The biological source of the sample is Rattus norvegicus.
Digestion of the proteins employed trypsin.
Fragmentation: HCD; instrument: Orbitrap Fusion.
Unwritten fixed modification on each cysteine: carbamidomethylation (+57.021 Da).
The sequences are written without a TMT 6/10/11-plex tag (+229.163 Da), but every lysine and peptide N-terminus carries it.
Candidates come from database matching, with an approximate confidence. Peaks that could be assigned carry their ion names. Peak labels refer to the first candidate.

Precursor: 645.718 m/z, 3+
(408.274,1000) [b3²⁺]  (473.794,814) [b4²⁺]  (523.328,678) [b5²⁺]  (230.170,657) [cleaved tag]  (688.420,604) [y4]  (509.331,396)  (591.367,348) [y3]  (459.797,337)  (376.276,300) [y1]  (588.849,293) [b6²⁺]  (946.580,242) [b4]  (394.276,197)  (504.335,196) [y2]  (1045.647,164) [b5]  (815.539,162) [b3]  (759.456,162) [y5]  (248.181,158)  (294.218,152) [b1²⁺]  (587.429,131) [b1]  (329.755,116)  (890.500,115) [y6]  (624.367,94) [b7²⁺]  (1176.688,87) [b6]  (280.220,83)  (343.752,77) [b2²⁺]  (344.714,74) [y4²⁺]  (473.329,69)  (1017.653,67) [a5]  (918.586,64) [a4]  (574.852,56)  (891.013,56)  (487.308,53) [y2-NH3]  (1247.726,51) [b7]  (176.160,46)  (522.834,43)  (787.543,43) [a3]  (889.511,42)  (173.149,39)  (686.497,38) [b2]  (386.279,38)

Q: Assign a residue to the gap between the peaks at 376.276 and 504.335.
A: It works out to 128.059, which fits glutamine (Q) (residue mass 128.059).

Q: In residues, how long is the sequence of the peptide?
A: The peptide is 11 residues long.

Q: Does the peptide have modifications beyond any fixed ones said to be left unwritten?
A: No, there is none to report.

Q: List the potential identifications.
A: KVEMVMAPSQK
Confidence in the match: 99%

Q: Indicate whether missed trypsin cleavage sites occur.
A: 1, on the C-terminal side of K1.

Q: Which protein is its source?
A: Kinectin 1 (Ktn1, A0A8I6A4W2), residues 180 to 190.

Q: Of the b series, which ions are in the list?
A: b1, b2, b3, b4, b5, b6 and b7.

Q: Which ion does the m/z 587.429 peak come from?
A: At m/z 587.429 the ion is b1, which denotes the first residue (K), charge 1+.